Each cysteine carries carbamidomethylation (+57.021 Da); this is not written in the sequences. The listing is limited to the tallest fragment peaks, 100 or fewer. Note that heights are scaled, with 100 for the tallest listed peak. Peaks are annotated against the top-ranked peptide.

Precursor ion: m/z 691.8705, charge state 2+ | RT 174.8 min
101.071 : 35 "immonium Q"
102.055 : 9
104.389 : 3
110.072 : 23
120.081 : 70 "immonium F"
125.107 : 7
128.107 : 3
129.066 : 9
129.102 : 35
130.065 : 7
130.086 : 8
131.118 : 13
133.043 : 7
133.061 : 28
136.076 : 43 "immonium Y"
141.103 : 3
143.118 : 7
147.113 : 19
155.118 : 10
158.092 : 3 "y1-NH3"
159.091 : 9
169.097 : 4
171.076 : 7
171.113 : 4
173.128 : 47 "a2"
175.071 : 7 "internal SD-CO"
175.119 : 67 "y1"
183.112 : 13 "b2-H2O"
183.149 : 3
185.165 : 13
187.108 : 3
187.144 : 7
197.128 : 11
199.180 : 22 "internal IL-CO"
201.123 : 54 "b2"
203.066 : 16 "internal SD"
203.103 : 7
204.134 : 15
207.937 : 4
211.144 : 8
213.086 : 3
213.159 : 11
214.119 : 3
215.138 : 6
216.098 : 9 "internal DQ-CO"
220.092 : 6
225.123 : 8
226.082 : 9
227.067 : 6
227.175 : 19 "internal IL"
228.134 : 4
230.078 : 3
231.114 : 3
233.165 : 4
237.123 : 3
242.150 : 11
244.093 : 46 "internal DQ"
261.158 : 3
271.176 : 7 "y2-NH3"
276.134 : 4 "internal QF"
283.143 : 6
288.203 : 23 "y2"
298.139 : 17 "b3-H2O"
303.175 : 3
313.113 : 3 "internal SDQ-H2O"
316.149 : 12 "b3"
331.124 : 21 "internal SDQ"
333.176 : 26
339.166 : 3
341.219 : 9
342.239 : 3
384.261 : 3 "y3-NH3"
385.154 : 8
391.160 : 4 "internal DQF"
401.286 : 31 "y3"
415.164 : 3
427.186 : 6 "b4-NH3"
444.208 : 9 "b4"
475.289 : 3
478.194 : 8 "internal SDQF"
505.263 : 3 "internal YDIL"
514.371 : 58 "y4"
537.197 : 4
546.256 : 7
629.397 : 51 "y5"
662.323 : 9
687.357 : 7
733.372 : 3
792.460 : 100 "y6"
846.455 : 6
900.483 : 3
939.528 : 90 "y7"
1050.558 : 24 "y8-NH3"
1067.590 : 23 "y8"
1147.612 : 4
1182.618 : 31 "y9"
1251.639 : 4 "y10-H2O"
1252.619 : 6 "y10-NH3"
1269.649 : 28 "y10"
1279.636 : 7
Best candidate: LSDQFYDILIR
Certainty: near certain
Close rivals: n/a
Modifications: none
Chemical formula: C64H99N15O19
Error: +1.6 ppm
Intensity explained: 68%
Cleavages seen: 10 of 10
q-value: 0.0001
Protein match: Programmed cell death 6 (PDCD6, H0ZEH2)
Residues: 56-66

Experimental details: The sample was taken from Taeniopygia guttata. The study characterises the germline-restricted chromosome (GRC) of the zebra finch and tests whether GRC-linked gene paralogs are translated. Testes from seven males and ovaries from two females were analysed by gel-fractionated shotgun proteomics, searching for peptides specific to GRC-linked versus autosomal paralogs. Gonads dounced in RIPA buffer, 150 µg protein run on NuPAGE gel, 4 molecular-weight fractions per sample, in-gel trypsin digestion, StageTip desalting; EASY-nLC 1200 C18 215-min gradient, Q Exactive HF Top20 DDA, MaxQuant LFQ. Conditions of this sample: run type: fraction series; extract: RIPA buffer protein extract, SDS-PAGE in-gel tryptic digest. Peptides were produced with trypsin as the protease. The technique used to fragment the peptides was HCD.